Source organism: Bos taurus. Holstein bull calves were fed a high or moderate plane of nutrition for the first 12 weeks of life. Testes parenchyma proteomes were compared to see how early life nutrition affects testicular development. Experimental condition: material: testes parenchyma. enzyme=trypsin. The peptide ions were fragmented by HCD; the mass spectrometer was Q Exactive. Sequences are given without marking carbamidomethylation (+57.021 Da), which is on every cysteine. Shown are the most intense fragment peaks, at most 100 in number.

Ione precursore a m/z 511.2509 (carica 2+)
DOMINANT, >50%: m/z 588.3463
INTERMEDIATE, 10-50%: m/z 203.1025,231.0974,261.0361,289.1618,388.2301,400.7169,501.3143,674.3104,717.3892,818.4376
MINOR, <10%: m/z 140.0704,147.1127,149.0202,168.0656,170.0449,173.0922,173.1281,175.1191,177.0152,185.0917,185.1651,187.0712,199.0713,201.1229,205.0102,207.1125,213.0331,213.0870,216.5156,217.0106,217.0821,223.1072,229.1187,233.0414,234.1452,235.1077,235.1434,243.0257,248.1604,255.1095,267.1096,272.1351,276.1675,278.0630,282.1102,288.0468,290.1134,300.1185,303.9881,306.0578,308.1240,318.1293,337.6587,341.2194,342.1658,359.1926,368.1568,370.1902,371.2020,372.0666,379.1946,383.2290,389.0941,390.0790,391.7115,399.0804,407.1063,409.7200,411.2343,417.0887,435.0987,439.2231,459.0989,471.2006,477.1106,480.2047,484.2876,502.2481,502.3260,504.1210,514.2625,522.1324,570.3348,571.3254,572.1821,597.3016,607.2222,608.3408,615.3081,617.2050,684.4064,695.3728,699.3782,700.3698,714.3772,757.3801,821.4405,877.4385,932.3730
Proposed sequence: YAIPADDTR (0.90)
Chemical formula: C44H68N12O16
Error: -0.4 ppm
From protein: Cyclin-G-associated kinase (GAK, F1MIB2)
Position in protein: 276-284
Measured neutral mass: 1020.487 Da
Assignments:
* 175.1191 = y1
* 207.1125 = a2
* 235.1077 = b2
* 276.1675 = y2
* 337.6587 = y6++
* 502.2481 = precursor-H2O++
* 674.3104 = y6